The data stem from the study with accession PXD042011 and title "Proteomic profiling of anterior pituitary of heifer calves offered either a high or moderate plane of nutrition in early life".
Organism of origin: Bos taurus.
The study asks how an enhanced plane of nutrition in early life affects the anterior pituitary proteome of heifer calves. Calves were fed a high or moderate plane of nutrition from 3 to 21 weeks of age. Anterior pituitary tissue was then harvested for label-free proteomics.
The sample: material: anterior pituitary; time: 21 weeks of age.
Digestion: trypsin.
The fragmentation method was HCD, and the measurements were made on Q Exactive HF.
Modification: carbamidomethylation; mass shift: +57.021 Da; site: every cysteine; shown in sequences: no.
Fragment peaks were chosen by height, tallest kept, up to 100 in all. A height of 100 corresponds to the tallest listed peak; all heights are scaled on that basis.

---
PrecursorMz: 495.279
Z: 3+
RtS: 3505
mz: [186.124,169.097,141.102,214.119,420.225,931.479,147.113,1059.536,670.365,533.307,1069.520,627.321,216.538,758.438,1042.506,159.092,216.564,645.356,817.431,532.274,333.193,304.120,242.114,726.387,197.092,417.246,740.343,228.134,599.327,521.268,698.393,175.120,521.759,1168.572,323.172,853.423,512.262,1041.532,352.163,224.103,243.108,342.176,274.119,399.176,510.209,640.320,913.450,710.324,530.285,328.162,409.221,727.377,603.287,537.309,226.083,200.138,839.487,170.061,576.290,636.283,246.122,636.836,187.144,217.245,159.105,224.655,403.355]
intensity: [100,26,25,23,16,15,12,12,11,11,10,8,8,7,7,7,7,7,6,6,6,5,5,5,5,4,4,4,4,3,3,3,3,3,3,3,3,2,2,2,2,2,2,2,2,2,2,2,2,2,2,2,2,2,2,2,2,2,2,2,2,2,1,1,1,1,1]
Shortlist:
1) ARDVNAVLIDLER, high
Modifications: none
Molecular formula: C63H110N20O21
Calculated mass: 1482.8154 Da
Matched intensity: 11%
Cleavages seen: 6 of 12
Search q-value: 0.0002
Protein match: Double-stranded RNA-specific adenosine deaminase (ADAR, A0AAA9S255)
Species: Bos taurus
Observed mass: 1482.815 Da
Order taken from the database: A1-A6, L11-E12
Peak identities:
175.120: y1
417.246: y3
532.274: y4
599.327: a6
627.321: b6
645.356: y5
698.393: y12-NH3²⁺
726.387: b7
758.438: y6
839.487: b8
Probably mixed in: NVNVQNFHISWK (3+, m/z 495.92): y1 147.113, b2 214.119, b3 328.162, y2 333.193, y3 420.225, y4 533.307, y5 670.365, y6 817.431, y7 931.479, y8 1059.536